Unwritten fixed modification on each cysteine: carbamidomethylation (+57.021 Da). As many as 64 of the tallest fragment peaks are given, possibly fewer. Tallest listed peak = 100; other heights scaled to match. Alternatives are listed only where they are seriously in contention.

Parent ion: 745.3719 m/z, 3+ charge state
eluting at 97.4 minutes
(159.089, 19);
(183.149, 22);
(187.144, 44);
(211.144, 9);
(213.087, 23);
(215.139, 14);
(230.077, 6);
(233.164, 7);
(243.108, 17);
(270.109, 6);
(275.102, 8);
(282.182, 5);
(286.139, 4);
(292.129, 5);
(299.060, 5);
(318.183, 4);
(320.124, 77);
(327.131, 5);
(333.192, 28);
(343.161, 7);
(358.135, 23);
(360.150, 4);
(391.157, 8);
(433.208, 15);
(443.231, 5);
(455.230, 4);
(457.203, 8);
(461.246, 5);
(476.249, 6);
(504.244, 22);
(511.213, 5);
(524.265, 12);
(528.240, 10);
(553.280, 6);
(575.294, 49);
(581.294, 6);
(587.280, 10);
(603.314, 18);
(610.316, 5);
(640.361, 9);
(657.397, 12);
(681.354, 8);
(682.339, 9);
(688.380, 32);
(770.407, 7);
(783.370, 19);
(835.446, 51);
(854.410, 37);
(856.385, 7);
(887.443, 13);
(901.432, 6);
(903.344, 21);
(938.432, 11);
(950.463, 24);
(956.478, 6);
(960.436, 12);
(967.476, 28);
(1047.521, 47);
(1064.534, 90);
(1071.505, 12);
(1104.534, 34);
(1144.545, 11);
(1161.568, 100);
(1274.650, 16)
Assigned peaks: {"333.192": "y2", "461.246": "y3", "575.294": "y4", "688.380": "y5", "835.446": "y6", "950.463": "y7", "1047.521": "y8", "524.265": "y8++", "1104.534": "y9", "1161.568": "y10", "581.294": "y10++", "1274.650": "y11", "901.432": "y16++", "320.124": "b3", "433.208": "b4", "504.244": "b5", "603.314": "b6", "960.436": "b9", "1144.545": "y10-NH3", "292.129": "a3", "476.249": "a5", "213.087": "PD internal", "230.077": "ND internal", "243.108": "QN internal", "270.109": "GPD internal", "286.139": "DLG internal", "318.183": "GFI internal", "327.131": "GGPD internal", "343.161": "NDL internal", "358.135": "QND internal", "457.203": "VQND internal", "587.280": "PDFLN internal", "159.089": "imm W"}
Proposed peptide: DGFIAVQNDLGGPDFLNQWK (prob. 0.90)
Modified residues: none
Precursor mass error: +6.0 ppm
Backbone bonds with an ion: 14 of 19
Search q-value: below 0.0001
Measured neutral mass: 2233.094 Da
Order not shown by the fragments: D1-F3, Q7-D9, W19-K20

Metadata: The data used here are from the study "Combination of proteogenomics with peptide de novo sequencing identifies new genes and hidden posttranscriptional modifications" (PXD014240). Source species: Sordaria macrospora. Sample conditions: strain: R19027 (wild type); genotype: wild type; genome: PRJNA391581; material: mycelium; time: 7 days; medium: BMM liquid medium; method: trypsin digestion, pH 8. Digestion: trypsin.